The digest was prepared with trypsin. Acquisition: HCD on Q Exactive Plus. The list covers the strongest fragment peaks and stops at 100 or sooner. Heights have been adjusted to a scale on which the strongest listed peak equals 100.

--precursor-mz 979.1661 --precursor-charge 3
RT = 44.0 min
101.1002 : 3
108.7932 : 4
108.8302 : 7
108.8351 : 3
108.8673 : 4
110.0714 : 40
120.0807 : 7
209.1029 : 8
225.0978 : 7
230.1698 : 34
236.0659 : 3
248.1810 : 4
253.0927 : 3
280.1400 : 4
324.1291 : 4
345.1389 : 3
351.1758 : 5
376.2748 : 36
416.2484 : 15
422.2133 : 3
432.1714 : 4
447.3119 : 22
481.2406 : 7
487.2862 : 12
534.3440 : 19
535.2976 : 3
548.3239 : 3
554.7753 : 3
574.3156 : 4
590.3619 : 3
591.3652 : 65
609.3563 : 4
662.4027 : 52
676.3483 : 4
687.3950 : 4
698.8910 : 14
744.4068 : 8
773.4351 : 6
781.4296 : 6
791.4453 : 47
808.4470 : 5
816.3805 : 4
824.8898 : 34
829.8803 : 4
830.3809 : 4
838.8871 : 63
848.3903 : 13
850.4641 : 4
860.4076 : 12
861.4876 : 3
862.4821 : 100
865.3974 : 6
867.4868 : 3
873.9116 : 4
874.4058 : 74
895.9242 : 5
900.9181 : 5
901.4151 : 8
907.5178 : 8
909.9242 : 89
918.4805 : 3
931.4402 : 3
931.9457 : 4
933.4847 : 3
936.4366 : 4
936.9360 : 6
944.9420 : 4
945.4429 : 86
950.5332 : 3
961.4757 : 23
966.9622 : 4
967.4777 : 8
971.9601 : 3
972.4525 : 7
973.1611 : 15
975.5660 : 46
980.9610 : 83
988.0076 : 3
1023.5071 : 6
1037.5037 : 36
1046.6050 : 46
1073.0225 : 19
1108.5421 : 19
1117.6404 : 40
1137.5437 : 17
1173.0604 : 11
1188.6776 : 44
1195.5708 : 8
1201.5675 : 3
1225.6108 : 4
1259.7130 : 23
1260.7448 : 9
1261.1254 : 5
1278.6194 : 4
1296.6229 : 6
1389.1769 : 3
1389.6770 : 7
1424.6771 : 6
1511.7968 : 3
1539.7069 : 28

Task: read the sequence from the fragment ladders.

With m/z 979.1661 and charge 3+, the precursor has a neutral mass of 2934.476 Da.

With water plus a proton (19.018) as the starting point, the y ladder from the C-terminus reads:
y1 376.2748: +357.2570 = K(+229.16)
y2 447.3119: +71.0371 = A
y3 534.3440: +87.0321 = S
y4 591.3652: +57.0212 = G
y5 662.4027: +71.0375 = A
y6 791.4453: +129.0426 = E
y7 862.4821: +71.0368 = A
y8 975.5660: +113.0839 = L/I
y9 1046.6050: +71.0390 = A
y10 1117.6404: +71.0354 = A
y11 1188.6776: +71.0372 = A
y12 1259.7130: +71.0354 = A
y14 1511.7968: +252.0838 = possibly D + H (order not shown)
Step from the final y ion to the whole peptide (MH+): 1423.69 = an unassigned stretch

b series, N-terminal residue first, counted from a proton (1.007):
b1 416.2484: +415.2411 = W with the terminal +229.16
b2 487.2862: +71.0378 = A
b3 574.3156: +87.0294 = S
b5 848.3903: +274.0747 = possibly C(+57.02) + N (order not shown)
b6 961.4757: +113.0854 = L/I
b7 1108.5421: +147.0664 = F
b8 1195.5708: +87.0287 = S
b9 1296.6229: +101.0521 = T
b10 1424.6771: +128.0542 = Q
b11 1539.7069: +115.0298 = D

Across the two ladders, b 1539.7069 to the complement of y 1259.7130: 137.07 = H

These singly charged ions give only part of the sequence: (+229.16)-WAS[274.0747 Da]LFSTQDHAAAALAEAGSAK(+229.16). Any L could be I.

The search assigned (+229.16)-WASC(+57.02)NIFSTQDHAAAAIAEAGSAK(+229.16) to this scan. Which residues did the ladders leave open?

274.0747 Da is C(+57.02)N, whose residues add up to 274.074.
Peptide mass: 2934.470 Da (calculated).

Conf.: 99%
What each peak is:
y(7) 862.48
b(14) 2+ 909.92
b(15) 2+ 945.44
b(16) 2+ 980.96
b(13) 2+ 874.41
y(4) 591.37
b(12) 2+ 838.89
y(5) 662.40
y(6) 791.45
y(9) 1046.61
y(8) 975.57
y(11) 1188.68
y(10) 1117.64
imm H 110.07
y(1) 376.27
b(17) 2+ 1037.50
cleaved tag 230.17
b(11) 1539.71
b(6) 961.48
y(12) 1259.71
y(2) 447.31
y(3) 534.34
b(7) 1108.54
b(18) 2+ 1073.02
b(19) 2+ 1137.54
b(1) 416.25
precursor-H2O 3+ 973.16
y(13) 2+ 698.89
b(5) 848.39
b(2) 487.29
b(20) 2+ 1173.06
b(8) 1195.57
internal-HA 209.10
b(14)-NH3 2+ 901.42
internal-DH-CO 225.10
imm F 120.08
b(16)-NH3 2+ 972.45
b(15)-NH3 2+ 936.94
b(13)-H2O 2+ 865.40
y(6)-H2O 773.44
b(10) 1424.68
b(9) 1296.62
internal-HAAA 351.18
b(14)-H2O 2+ 900.92
b(15)-H2O 2+ 936.44
b(5)-H2O 830.38
internal-DHA 324.13
internal-HAA 280.14
b(3) 574.32
b(12)-H2O 2+ 829.88
internal-STQD 432.17
b(9)-H2O 1278.62
internal-TQD 345.14
a(6) 933.48
y(14) 1511.80
y(18) 2+ 988.01
internal-DH 253.09
b(16)-H2O 2+ 971.96
b(21) 2+ 1201.57